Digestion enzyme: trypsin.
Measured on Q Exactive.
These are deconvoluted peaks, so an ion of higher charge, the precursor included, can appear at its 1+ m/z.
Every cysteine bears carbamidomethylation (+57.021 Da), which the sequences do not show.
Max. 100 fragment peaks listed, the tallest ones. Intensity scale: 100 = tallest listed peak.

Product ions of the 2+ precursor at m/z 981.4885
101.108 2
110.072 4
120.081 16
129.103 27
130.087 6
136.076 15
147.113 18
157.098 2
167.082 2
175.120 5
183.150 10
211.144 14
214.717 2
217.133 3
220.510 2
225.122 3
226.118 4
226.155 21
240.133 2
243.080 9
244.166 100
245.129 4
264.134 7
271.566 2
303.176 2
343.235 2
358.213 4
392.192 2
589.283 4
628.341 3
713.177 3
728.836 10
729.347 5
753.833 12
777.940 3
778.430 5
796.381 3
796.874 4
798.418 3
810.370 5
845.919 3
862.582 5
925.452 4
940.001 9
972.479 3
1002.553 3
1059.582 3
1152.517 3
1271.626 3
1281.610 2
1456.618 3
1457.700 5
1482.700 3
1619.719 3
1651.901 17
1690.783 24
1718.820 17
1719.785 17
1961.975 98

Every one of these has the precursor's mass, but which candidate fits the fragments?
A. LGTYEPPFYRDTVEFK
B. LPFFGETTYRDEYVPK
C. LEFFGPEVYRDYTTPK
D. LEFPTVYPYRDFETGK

LPFFGETTYRDEYVPK, candidate B. Matches among the b and y ions: 3 for A, 12 for B, 4 for C and 1 for D.

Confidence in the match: 0.99
Identified fragments: imm K = 101.108; imm F = 120.081; y1-H2O = 129.103; y1-NH3 = 130.087; imm Y = 136.076; y1 = 147.113; a2 = 183.150; b2 = 211.144; int PF-CO = 217.133; y2-H2O = 226.155; y2 = 244.166; int PF = 245.129; y3 = 343.235; b3 = 358.213; b12++ = 728.836; y12++ = 729.347; b13++ = 810.370; p-H2O++ = 972.479; y10 = 1271.626; y12 = 1457.700; b13 = 1619.719; b14 = 1718.820; p = 1961.975